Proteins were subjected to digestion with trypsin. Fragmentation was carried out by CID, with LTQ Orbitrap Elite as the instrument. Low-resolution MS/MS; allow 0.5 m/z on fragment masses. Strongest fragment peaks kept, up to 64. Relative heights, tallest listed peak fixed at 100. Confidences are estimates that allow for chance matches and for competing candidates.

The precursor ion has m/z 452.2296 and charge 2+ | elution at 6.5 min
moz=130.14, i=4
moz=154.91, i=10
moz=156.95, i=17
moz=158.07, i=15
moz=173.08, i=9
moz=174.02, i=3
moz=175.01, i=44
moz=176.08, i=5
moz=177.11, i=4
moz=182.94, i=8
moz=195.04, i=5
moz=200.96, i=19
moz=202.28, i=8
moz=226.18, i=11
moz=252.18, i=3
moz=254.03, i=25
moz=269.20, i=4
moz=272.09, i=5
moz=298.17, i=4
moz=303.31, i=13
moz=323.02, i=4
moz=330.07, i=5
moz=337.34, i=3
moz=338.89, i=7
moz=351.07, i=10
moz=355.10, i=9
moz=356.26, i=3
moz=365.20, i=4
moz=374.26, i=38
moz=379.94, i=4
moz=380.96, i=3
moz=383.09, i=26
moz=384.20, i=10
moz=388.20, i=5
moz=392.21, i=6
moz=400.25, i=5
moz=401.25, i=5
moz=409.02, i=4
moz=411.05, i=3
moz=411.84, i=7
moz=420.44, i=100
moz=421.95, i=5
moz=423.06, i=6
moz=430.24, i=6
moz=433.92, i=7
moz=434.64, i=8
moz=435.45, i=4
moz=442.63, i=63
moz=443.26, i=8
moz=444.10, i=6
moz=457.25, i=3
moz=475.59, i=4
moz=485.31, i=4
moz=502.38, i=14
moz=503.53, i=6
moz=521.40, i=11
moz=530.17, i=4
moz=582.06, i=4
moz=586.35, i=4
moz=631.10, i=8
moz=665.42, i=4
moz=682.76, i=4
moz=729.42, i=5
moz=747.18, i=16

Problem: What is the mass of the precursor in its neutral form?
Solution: Neutral mass: 902.445 Da; formula: (m/z − 1.00728) × 2.

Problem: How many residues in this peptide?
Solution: The peptide has 7 residues.

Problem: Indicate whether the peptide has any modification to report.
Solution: Yes, this peptide carries oxidation on M4.

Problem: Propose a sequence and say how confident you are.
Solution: RPEM[+15.9949]AQR - 99%

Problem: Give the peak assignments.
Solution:
175.01 y1
303.31 y2
521.40 y4
747.18 y6
254.03 b2
383.09 b3
530.17 b4
156.95 y1-H2O
226.18 a2
355.10 a3
374.26 y3 or y6^2+
443.26 p-H2O^2+